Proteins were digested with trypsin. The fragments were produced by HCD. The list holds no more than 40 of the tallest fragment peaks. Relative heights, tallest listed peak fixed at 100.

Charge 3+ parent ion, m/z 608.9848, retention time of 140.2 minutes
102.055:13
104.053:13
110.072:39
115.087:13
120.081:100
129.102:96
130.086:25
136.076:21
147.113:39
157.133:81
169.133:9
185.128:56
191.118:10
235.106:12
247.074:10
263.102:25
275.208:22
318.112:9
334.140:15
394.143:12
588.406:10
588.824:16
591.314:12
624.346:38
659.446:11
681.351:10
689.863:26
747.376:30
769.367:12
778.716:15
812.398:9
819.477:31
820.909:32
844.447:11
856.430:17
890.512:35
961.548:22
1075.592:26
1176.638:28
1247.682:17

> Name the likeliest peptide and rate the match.
LAFDMATNAAC(cam)ASLLKK 99%

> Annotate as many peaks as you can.
immonium M = 104.05 | immonium F = 120.08 | y1-H2O = 129.10 | y1-NH3 = 130.09 | y1 = 147.11 | a2 = 157.13 | b2 = 185.13 | internal-FD-CO = 235.11 | internal-DM = 247.07 | internal-FD = 263.10 | y2 = 275.21 | internal-DMA = 318.11 | internal-AFD = 334.14 | internal-FDM = 394.14 | y5 = 588.41 | y11^2+ = 588.82 | y12^2+ = 624.35 | y6 = 659.45 | y13-NH3^2+ = 681.35 | y13^2+ = 689.86 | y14^2+ = 747.38 | y15-NH3^2+ = 812.40 | y7 = 819.48 | y15^2+ = 820.91 | y16^2+ = 856.43 | y8 = 890.51 | y9 = 961.55 | y10 = 1075.59 | y11 = 1176.64 | y12 = 1247.68